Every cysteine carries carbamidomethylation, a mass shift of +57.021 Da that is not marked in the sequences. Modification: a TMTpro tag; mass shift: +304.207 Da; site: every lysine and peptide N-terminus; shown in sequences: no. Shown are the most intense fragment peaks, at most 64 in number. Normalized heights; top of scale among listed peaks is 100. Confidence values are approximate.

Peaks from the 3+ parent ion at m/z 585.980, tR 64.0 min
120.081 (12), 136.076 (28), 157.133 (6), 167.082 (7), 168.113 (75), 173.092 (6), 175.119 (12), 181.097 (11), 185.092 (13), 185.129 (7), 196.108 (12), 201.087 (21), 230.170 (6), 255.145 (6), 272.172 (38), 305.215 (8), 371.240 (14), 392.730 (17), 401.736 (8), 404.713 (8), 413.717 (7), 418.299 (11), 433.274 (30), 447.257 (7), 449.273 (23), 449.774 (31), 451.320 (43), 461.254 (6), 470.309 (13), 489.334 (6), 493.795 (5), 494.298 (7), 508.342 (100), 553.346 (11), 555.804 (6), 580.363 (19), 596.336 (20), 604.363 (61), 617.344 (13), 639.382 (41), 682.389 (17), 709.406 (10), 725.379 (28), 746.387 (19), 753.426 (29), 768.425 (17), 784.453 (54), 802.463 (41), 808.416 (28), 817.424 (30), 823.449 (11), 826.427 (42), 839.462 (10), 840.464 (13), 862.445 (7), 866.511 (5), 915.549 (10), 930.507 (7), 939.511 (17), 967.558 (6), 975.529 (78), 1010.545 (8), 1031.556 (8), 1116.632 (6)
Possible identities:
- QYETLAEM[Oxidation]VVPR (0.99)
Chemical formula: C71[13C]7H127N17[15N]2O24S
Theoretical neutral mass: 1754.9198 Da
Source protein: V-type proton ATPase subunit C 1 (Atp6v1c1, Q9Z1G3)
Protein's organism: Mus musculus
Neutral mass: 1754.918 Da
Assignments:
826.427 b4
272.172 y2
817.424 y7
433.274 b1
753.426 y7-CH4SO
136.076 immonium Y
808.416 b4-H2O
725.379 b3
596.336 b2
746.387 y6
939.511 b5
682.389 y6-CH4SO
371.240 y3
617.344 y5
470.309 y4
175.119 y1
553.346 y5-CH4SO
305.215 intact tag
1010.545 b6
1031.556 y9
930.507 y8
967.558 y9-CH4SO
255.145 y2-NH3
866.511 y8-CH4SO

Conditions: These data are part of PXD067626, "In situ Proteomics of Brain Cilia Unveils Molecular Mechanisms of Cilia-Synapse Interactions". Biological source: Mus musculus. The sample: extract: streptavidin-enriched biotinylated proteins; fraction: fraction 6. The protein sample was treated with trypsin for digestion. Fragmentation mode: HCD.